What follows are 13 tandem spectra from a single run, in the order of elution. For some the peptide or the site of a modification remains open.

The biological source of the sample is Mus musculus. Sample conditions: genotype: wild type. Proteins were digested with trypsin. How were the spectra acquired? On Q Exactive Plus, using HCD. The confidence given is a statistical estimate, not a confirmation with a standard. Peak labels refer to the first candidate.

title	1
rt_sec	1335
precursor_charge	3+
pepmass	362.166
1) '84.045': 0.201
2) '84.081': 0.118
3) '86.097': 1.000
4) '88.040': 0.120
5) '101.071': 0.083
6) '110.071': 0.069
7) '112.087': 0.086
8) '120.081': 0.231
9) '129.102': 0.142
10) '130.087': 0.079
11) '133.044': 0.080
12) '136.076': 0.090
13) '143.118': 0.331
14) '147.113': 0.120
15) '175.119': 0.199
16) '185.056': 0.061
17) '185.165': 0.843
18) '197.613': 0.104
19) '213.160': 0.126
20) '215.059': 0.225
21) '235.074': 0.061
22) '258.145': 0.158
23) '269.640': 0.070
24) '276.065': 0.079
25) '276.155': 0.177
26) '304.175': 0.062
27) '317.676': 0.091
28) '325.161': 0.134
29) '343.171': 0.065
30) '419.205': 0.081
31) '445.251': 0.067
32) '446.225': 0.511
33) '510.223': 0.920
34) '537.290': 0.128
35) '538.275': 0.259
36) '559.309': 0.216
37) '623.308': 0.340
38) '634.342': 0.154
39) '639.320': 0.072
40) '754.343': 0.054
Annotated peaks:
mz,ion
175.119,y1 +R
538.275,y4 +PHE
269.640,y4²⁺
639.320,y5 +T
754.343,y6 +D
143.118,a2
84.045,imm(E-H2O)
88.040,imm(D)
110.071,imm(H)
112.087,imm(R-NH3)
133.044,imm(C(cam))
Interpretation: AVC(cam)DTPHER
Confidence: 0.80
Close rivals: nothing close

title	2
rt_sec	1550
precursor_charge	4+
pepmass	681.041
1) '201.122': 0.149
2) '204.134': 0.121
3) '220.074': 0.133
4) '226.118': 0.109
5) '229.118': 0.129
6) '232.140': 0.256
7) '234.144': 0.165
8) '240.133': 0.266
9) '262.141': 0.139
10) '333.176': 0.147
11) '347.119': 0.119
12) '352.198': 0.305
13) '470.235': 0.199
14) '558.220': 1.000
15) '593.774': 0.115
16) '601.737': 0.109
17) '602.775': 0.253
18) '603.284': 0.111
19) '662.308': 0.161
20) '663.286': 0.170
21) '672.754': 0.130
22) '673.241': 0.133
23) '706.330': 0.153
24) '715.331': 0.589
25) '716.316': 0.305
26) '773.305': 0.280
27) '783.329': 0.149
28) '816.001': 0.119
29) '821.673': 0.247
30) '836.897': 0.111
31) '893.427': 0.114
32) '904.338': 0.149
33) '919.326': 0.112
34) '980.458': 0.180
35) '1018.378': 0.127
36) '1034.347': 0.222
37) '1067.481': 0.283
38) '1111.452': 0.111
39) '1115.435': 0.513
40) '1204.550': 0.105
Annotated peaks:
mz,ion
262.141,y2 +DK
333.176,y3 +A
470.235,y4 +H
893.427,y8
980.458,y9 +S
1067.481,y10 +S
1204.550,y11 +H
602.775,y11²⁺
715.331,y13²⁺ +PQ
836.897,y15²⁺ +KD
783.329,y21³⁺
821.673,y22³⁺ +D
919.326,b9
593.774,y11-H2O²⁺
706.330,y13-H2O²⁺
240.133,b3-H2O
Interpretation: GSLDSDNDDEKDPQHSSNATHHADK at M+1
Confidence: 0.98
Close rivals: nothing close

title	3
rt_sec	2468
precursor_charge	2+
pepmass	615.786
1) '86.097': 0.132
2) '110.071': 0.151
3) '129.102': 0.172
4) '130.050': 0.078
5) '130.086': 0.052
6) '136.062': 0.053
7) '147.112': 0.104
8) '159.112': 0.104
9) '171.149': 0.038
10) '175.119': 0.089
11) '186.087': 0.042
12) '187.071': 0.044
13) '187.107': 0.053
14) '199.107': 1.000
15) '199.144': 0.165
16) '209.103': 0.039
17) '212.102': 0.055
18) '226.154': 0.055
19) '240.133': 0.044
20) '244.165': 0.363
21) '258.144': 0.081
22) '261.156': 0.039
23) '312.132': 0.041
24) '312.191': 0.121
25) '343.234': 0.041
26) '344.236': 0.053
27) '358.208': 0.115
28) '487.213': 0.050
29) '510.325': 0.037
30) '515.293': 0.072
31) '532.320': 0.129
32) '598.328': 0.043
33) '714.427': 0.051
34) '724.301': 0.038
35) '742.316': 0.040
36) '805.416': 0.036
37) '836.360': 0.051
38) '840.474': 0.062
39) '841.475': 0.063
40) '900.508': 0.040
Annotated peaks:
mz,ion
147.112,y1 +K
261.156,y2 +N
358.208,y3 +P
836.360,y7
487.213,y8²⁺ +H
187.107,b2 +SV
258.144,b3 +A
742.316,b7
129.102,y1-H2O
130.086,y1-NH3
240.133,b3-H2O
312.132,b6-H2O²⁺
724.301,b7-H2O
159.112,a2
110.071,imm(H)
Interpretation: SVAHN(deam)MTMPNK
Confidence: 0.95
Close rivals: nothing close

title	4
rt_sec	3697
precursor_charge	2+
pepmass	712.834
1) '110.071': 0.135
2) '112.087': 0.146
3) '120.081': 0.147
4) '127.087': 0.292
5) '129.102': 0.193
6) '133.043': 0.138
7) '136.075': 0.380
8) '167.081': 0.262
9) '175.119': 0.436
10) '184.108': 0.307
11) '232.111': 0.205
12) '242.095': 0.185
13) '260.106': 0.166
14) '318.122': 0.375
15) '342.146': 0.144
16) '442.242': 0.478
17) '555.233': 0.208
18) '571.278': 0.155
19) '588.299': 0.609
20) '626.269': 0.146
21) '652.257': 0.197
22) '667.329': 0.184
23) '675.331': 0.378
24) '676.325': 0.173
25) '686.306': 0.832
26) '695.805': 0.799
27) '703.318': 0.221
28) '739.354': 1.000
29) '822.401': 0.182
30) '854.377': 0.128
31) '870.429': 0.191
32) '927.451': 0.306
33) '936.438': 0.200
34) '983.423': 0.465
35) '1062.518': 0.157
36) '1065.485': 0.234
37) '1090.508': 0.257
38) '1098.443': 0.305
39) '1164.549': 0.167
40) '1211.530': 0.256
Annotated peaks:
mz,ion
175.119,y1 +R
555.233,y4 +GYC(cam)
626.269,y5 +A
739.354,y6 +L
854.377,y7 +D
983.423,y8 +E
1098.443,y9 +D
1211.530,y10 +L
442.242,b3 +(cam)-RLD
571.278,b4 +E
686.306,b5 +D
870.429,b7 +LA
927.451,b8 +G
1090.508,b9 +Y
318.122,y2-NH3
1062.518,a9
112.087,imm(R-NH3)
133.043,imm(C(cam))
136.075,imm(Y)
Interpretation: (cam)-RLDEDLAGYC(cam)R
Confidence: 0.90
Close rivals: nothing close

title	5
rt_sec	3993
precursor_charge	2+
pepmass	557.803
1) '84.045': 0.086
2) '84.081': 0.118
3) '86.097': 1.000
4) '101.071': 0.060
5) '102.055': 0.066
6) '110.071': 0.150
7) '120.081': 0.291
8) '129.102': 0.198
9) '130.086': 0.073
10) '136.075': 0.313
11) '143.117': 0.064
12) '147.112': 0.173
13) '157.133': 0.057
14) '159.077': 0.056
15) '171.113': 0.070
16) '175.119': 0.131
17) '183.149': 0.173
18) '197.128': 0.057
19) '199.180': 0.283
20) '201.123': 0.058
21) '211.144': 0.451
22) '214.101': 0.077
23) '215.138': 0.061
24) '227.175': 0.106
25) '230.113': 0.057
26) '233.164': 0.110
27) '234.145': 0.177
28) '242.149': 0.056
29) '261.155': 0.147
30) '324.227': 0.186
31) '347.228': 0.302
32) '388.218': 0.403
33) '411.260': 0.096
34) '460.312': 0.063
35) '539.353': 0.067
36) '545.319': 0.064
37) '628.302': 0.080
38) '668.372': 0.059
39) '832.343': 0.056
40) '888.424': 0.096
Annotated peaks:
mz,ion
147.112,y1 +K
388.218,y4 +PSG
888.424,y8
227.175,b2 +LL
129.102,y1-H2O
130.086,y1-NH3
242.149,y5-H2O²⁺
199.180,a2
84.045,imm(E-H2O)
84.081,imm(K-NH3)
86.097,imm(L/I)
102.055,imm(E)
Interpretation: LLEEEIPSGK
Confidence: 0.45
Close rivals: nothing close

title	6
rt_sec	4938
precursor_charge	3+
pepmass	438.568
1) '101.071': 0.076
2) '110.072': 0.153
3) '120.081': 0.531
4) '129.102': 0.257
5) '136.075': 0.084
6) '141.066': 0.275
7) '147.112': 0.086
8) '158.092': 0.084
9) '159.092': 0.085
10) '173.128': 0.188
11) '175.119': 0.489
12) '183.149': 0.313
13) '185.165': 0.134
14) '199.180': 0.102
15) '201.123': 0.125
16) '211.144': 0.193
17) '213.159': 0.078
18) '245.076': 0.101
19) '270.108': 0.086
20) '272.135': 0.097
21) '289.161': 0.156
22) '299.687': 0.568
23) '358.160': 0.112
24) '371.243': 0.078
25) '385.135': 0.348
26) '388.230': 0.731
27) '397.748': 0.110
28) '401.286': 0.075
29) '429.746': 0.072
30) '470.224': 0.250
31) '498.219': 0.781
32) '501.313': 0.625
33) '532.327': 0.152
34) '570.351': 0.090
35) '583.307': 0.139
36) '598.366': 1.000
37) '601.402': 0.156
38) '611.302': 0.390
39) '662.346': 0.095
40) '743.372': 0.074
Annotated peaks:
mz,ion
175.119,y1 +R
470.224,b5
583.307,b6 +L
158.092,y1-NH3
Interpretation: SPSPTLGESLAPR at M+2
Confidence: 0.30
Close rivals: nothing close

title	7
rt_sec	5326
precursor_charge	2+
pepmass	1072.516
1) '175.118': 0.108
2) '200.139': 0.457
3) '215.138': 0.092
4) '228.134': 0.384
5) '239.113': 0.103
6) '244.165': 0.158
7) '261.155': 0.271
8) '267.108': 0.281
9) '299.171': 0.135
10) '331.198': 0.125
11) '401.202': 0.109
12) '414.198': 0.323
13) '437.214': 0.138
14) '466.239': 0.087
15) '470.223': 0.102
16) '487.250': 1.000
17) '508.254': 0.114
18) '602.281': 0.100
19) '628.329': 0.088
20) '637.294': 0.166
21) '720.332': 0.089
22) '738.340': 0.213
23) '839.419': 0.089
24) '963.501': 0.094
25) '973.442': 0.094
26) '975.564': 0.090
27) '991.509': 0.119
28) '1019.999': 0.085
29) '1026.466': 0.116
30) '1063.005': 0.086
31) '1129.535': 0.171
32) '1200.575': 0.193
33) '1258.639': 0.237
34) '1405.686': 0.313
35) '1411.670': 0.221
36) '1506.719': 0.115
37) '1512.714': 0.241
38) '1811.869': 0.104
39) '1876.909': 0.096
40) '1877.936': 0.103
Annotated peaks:
mz,ion
244.165,y2 +PK
331.198,y3 +S
991.509,y9
1405.686,y13
1506.719,y14 +T
1876.909,y18
267.108,b2 +HE
437.214,b4 +GL
508.254,b5 +A
637.294,b6 +E
738.340,b7 +T
720.332,b7-H2O
239.113,a2
1063.005,parent-H2O²⁺
Interpretation: HEGLAETPETSPESLSFSPK at M+1
Confidence: 0.90
Close rivals: nothing close

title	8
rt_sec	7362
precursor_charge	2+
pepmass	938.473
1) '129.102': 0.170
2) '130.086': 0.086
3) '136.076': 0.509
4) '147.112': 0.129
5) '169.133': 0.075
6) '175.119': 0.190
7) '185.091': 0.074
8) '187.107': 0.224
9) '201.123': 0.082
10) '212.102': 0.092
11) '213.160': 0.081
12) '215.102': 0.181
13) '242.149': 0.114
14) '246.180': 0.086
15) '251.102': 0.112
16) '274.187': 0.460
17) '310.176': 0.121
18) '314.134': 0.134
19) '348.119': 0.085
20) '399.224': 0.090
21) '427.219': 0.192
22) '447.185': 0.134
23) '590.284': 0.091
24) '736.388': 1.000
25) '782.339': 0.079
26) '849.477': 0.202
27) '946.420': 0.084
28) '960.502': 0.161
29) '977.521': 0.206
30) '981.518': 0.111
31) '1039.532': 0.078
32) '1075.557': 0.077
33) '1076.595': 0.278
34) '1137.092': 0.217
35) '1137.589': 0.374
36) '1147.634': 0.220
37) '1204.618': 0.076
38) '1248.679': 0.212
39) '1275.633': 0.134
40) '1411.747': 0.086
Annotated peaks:
mz,ion
147.112,y1 +K
310.176,y2 +Y
736.388,y6
849.477,y7 +I
977.521,y8 +Q
1076.595,y9 +V
1147.634,y10 +A
1248.679,y11 +T
1411.747,y12 +Y
215.102,b2 +VN(deam)
129.102,y1-H2O
130.086,y1-NH3
960.502,y8-NH3
447.185,b4-H2O
782.339,b7-H2O
187.107,a2
242.149,int(QI)
251.102,int(YS)
314.134,int(PTD)
427.219,int(IPTD)
590.284,int(PTDIY)
136.076,imm(Y)
Interpretation: VN(deam)YSYTAVQIPTDIYK
Confidence: 0.98
Close rivals: nothing close

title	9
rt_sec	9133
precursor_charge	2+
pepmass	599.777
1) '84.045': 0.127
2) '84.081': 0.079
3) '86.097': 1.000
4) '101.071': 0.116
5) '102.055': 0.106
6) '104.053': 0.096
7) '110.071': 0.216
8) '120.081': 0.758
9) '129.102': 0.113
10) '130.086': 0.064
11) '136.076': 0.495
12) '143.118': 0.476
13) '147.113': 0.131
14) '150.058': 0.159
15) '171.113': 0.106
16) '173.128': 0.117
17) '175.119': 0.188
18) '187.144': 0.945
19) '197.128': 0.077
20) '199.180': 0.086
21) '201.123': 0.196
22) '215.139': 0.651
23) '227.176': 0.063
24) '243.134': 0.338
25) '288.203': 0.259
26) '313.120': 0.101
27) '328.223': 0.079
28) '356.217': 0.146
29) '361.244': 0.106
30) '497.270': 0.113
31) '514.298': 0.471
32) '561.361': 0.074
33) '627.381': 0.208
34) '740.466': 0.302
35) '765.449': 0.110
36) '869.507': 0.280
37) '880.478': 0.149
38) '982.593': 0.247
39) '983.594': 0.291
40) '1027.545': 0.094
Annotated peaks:
mz,ion
150.058,y1 +M
313.120,y2 +Y
201.123,b2 +TV
173.128,a2
84.045,imm(E-H2O)
86.097,imm(L/I)
102.055,imm(E)
104.053,imm(M)
136.076,imm(Y)
Interpretation: TVDWALAEYM
Confidence: 0.40
Close rivals: nothing close

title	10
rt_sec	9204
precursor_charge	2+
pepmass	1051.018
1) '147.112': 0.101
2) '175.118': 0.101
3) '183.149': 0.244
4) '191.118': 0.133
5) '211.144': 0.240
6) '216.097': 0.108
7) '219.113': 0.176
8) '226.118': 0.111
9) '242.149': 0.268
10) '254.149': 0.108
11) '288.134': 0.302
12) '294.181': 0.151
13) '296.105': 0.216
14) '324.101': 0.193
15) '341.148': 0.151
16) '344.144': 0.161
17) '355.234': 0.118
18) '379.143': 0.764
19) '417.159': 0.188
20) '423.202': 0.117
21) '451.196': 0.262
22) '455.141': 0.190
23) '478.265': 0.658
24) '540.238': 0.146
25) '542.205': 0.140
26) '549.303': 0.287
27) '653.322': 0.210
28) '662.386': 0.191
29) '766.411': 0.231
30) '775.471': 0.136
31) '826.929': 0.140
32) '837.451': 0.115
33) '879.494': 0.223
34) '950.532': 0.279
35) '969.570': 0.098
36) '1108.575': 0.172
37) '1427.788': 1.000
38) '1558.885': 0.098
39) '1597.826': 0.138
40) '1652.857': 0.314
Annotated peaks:
mz,ion
147.112,y1 +K
294.181,y2 +F
478.265,y4 +PS
549.303,y5 +A
662.386,y6 +L
775.471,y7 +L
1427.788,y14
219.113,b2 +AF
379.143,b3 +C(cam)
542.205,b4 +Y
191.118,a2
226.118,int(PAG)
242.149,int(QL)
296.105,int(C(cam)Y-CO)
324.101,int(C(cam)Y)
355.234,int(QLL)
455.141,int(C(cam)YM)
540.238,int(PAGDAQ)
Interpretation: AFC(cam)YMPAGDAQLLLAPSFK at M+1
Confidence: 0.99
Close rivals: nothing close

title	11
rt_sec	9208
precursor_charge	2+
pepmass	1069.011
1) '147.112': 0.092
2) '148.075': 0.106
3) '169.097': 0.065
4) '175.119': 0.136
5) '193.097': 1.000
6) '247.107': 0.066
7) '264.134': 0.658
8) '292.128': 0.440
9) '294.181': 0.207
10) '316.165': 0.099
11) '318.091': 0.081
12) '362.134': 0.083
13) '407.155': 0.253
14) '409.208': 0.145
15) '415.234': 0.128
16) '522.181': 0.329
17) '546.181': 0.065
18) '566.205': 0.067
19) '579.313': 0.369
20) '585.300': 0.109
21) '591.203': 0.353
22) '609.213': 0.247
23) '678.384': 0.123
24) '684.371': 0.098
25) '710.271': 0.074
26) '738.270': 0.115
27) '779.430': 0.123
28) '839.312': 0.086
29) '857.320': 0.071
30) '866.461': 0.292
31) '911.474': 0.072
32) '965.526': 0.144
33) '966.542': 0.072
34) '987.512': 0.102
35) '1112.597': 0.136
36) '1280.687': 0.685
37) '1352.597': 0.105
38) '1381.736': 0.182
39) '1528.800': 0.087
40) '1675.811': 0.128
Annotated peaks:
mz,ion
147.112,y1 +K
294.181,y2 +F
409.208,y3 +D
579.313,y5 +GI
678.384,y6 +V
779.430,y7 +T
866.461,y8 +S
965.526,y9 +V
1112.597,y10 +F
1280.687,y12 +PA
1381.736,y13 +T
1528.800,y14 +F
292.128,b2 +(cam)-YA
407.155,b3 +D
522.181,b4 +D
609.213,b5 +S
591.203,b5-H2O
738.270,b6-H2O
839.312,b7-H2O
193.097,a1
264.134,a2
169.097,int(PA)
316.165,int(PAF)
318.091,int(DDS)
415.234,int(PAFV)
Interpretation: (cam)-YADDSFTPAFVSTVGIDFK
Confidence: 0.70
Close rivals: nothing close

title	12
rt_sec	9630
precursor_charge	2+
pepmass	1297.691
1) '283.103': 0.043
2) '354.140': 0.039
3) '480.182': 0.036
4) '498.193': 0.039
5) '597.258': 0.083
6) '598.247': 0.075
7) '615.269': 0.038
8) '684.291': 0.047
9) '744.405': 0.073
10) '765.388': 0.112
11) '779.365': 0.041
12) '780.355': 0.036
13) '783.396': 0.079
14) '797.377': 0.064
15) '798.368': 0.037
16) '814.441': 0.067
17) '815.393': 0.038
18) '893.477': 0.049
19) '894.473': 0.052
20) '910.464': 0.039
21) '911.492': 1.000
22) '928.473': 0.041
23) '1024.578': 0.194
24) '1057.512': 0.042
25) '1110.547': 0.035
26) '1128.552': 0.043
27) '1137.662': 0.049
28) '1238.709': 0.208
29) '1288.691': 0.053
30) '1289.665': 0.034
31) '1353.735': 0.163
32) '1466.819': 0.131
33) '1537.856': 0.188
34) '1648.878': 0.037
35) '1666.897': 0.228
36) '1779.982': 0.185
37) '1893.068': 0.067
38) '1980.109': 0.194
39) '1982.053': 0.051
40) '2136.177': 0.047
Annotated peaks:
mz,ion
814.441,y7
911.492,y8 +P
1024.578,y9 +L
1137.662,y10 +I
1238.709,y11 +T
1353.735,y12 +D
1466.819,y13 +L
1537.856,y14 +A
1666.897,y15 +E
1779.982,y16 +L
1893.068,y17 +L
1980.109,y18 +S
2136.177,y20 +GV
615.269,b7
815.393,b9 +SL
928.473,b10 +L
1057.512,b11 +E
1128.552,b12 +A
893.477,y8-H2O
894.473,y8-NH3
1648.878,y15-H2O
283.103,b3-H2O
354.140,b4-H2O
498.193,b6-H2O
597.258,b7-H2O
598.247,b7-NH3
684.291,b8-H2O
797.377,b9-H2O
798.368,b9-NH3
910.464,b10-H2O
1110.547,b12-H2O
1288.691,parent-H2O²⁺
Interpretation: EGNASGVSLLEALDTILPPTRPTDK
Confidence: 0.99
Close rivals: nothing close

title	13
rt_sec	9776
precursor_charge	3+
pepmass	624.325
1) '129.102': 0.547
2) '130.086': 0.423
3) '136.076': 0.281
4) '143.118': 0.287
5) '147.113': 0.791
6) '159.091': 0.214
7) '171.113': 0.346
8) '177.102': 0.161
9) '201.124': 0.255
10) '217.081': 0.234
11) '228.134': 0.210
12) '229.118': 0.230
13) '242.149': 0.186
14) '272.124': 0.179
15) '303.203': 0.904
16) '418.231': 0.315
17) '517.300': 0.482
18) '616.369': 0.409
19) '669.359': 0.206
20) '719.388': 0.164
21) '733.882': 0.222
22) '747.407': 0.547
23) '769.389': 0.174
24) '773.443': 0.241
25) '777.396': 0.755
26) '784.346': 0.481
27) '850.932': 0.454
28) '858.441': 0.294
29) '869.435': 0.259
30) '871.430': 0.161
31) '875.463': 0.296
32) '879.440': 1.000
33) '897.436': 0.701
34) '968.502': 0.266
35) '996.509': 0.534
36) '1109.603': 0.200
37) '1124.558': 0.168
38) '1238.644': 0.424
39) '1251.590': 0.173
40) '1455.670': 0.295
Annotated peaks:
mz,ion
147.113,y1 +K
303.203,y3 +GV
418.231,y4 +D
517.300,y5 +V
616.369,y6 +V
747.407,y7 +M
875.463,y8 +Q
1238.644,y11 +E(na)LV
669.359,y12²⁺ +V
733.882,y13²⁺ +E
777.396,y14²⁺ +S
850.932,y15²⁺ +F
879.440,y16²⁺ +G
171.113,b2 +LG
784.346,b7
897.436,b8 +L
996.509,b9 +V
1124.558,b10 +Q
129.102,y1-H2O
130.086,y1-NH3
858.441,y8-NH3
143.118,a2
869.435,a8
968.502,a9
201.124,int(EV-CO)
217.081,int(SE)
228.134,int(VQ)
229.118,int(EV)
272.124,int(VDG)
Interpretation: LGFSEVELVQMVVDGVK and a sodium ion in place of a proton (+21.982 Da), position not fixed by the fragments
Confidence: 0.90
Close rivals: nothing close